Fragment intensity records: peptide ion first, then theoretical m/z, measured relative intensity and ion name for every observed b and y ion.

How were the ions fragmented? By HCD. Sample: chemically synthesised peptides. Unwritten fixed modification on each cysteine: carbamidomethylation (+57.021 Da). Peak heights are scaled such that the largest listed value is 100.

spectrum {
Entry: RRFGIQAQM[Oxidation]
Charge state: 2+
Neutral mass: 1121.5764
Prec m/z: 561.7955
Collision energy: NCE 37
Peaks
* 166.053   55 = y1+
* 259.153   4 = b4++
* 294.112   10 = y2+
* 313.210   11 = b2+
* 315.695   11 = b5++
* 365.149   5 = y3+
* 379.725   49 = b6++
* 415.243   55 = b7++
* 479.272   100 = b8++
* 517.299   6 = b4+
* 630.383   14 = b5+
* 758.442   11 = b6+
* 829.479   21 = b7+
* 957.538   10 = b8+
}

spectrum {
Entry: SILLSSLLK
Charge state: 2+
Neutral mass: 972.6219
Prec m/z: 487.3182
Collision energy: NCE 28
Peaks
* 147.113   2 = y1+
* 201.123   37 = b2+
* 260.197   3 = y2+
* 314.207   11 = b3+
* 373.281   1 = y3+
* 387.260   4 = y7++
* 427.292   1 = b4+
* 460.313   3 = y4+
* 514.324   5 = b5+
* 547.345   27 = y5+
* 660.429   39 = y6+
* 773.513   100 = y7+
}

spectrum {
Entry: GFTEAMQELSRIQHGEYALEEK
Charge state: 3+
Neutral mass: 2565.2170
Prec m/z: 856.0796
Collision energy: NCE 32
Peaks
* 147.113   37 = y1+
* 205.097   25 = b2+
* 276.155   46 = y2+
* 306.145   70 = b3+
* 435.187   39 = b4+
* 506.225   32 = b5+
* 518.282   25 = y4+
* 538.256   21 = y9++
* 589.319   23 = y5+
* 736.878   14 = y12++
* 752.383   26 = y6+
* 780.394   38 = y13++
* 836.936   43 = y14++
* 901.458   59 = y15++
* 938.447   46 = y8+
* 965.487   70 = y16++
* 989.460   17 = b17++
* 1024.978   13 = b18++
* 1031.007   96 = y17++
* 1066.526   100 = y18++
* 1075.505   42 = y9+
* 1081.520   12 = b19++
* 1131.047   64 = y19++
* 1146.042   17 = b20++
* 1491.726   12 = b13+
}

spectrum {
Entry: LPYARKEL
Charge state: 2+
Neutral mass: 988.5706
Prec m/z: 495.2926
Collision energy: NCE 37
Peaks
* 132.102   4 = y1+
* 211.144   5 = b2+
* 389.239   3 = y3+
* 390.224   4 = y6++
* 429.745   5 = b7++
* 438.751   46 = y7++
* 545.341   5 = y4+
* 616.378   48 = y5+
* 729.441   1 = b6+
* 779.441   100 = y6+
* 858.483   1 = b7+
* 876.494   48 = y7+
}

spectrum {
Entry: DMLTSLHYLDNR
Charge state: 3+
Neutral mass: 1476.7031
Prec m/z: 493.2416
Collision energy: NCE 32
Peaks
* 175.119   12 = y1+
* 247.075   47 = b2+
* 289.162   50 = y2+
* 360.159   2 = b3+
* 404.189   16 = y3+
* 409.201   86 = y6++
* 465.743   18 = y7++
* 509.259   29 = y8++
* 517.273   44 = y4+
* 537.768   2 = b9++
* 559.783   76 = y9++
* 616.325   70 = y10++
* 680.336   100 = y5+
* 817.395   51 = y6+
* 930.479   7 = y7+
* 1017.511   10 = y8+
* 1118.559   3 = y9+
}

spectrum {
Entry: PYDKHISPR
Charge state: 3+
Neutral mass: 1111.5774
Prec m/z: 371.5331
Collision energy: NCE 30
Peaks
* 175.119   22 = y1+
* 261.123   6 = b2+
* 272.172   19 = y2+
* 305.177   71 = y5++
* 321.156   2 = b5++
* 359.204   74 = y3+
* 369.224   23 = y6++
* 376.150   11 = b3+
* 377.698   1 = b6++
* 426.738   17 = y7++
* 472.288   100 = y4+
* 504.245   4 = b4+
* 508.270   34 = y8++
* 609.347   64 = y5+
* 641.304   1 = b5+
* 737.442   7 = y6+
* 852.469   4 = y7+
}

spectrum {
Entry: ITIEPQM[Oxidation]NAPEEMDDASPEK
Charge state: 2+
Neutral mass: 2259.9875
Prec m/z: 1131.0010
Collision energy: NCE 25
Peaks
* 215.139   3 = b2+
* 328.223   1 = b3+
* 373.208   8 = y3+
* 457.266   7 = b4+
* 460.240   4 = y4+
* 531.277   4 = y5+
* 646.304   1 = y6+
* 761.331   2 = y7+
* 829.412   1 = b7+
* 892.372   1 = y8+
* 902.872   100 = y16++
* 943.455   1 = b8+
* 967.393   11 = y17++
* 1014.492   7 = b9+
* 1021.414   2 = y9+
* 1023.935   7 = y18++
* 1074.459   3 = y19++
* 1247.510   26 = y11+
* 1318.547   5 = y12+
* 1432.590   5 = y13+
* 1579.625   4 = y14+
* 1804.736   13 = y16+
* 1888.794   1 = b17+
}

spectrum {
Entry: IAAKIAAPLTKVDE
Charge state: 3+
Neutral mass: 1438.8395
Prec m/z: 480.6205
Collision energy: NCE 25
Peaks
* 148.060   4 = y1+
* 185.128   12 = b2+
* 256.166   2 = b3+
* 263.087   3 = y2+
* 284.694   2 = b6++
* 296.153   1 = y5++
* 320.213   8 = b7++
* 352.695   1 = y6++
* 362.156   1 = y3+
* 368.739   17 = b8++
* 384.261   11 = b4+
* 401.221   100 = y7++
* 425.281   1 = b9++
* 436.740   3 = y8++
* 475.805   1 = b10++
* 490.251   6 = y4+
* 497.345   3 = b5+
* 528.800   1 = y10++
* 568.382   8 = b6+
* 589.387   1 = b12++
* 591.298   35 = y5+
* 592.848   2 = y11++
* 628.366   18 = y12++
* 639.419   43 = b7+
* 646.900   3 = b13++
* 663.885   25 = y13++
* 704.383   15 = y6+
* 736.472   1 = b8+
* 801.435   22 = y7+
* 849.556   1 = b9+
* 872.472   3 = y8+
* 943.509   3 = y9+
* 950.603   1 = b10+
* 1056.594   2 = y10+
}